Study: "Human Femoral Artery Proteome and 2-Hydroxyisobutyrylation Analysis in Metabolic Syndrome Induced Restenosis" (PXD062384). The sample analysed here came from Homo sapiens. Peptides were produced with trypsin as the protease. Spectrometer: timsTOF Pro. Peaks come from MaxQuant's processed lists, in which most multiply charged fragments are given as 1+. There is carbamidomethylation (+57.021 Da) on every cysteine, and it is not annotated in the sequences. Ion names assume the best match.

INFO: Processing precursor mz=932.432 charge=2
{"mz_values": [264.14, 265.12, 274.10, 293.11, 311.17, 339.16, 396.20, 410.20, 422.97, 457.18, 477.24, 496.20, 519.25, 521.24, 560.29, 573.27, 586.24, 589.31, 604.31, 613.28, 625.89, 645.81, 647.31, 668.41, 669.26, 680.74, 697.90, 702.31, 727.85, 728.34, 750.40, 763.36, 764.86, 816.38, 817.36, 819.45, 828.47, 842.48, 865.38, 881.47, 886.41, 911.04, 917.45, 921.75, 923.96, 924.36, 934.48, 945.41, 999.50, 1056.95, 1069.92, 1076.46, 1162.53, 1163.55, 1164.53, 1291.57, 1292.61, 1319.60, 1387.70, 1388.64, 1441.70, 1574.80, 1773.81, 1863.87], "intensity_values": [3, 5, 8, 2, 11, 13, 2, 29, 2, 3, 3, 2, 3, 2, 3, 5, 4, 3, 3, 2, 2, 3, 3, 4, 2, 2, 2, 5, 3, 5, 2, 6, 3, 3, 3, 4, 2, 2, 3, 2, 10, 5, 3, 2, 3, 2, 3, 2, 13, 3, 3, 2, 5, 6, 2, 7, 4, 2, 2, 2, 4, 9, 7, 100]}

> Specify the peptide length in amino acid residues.
Length: 15 residues.

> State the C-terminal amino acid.
Lysine, K.

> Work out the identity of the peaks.
y(7): 886.41
y(8) +L: 999.50
y(12)^2: 763.36
b(5): 573.27
b(6) +E: 702.31
b(7) +Y: 865.38
b(11): 1388.64
a(3): 311.17
precursor: 1863.87

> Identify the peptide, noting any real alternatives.
[Gln->pyro-Glu]-QNIAYEYLCHLEEAK (confidence 99%)

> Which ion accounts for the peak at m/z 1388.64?
The m/z 1388.64 peak is b(11), meaning the first 11 residues (QNIAYEYLCHL), charge 1+.

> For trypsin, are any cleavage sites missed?
No missed cleavages.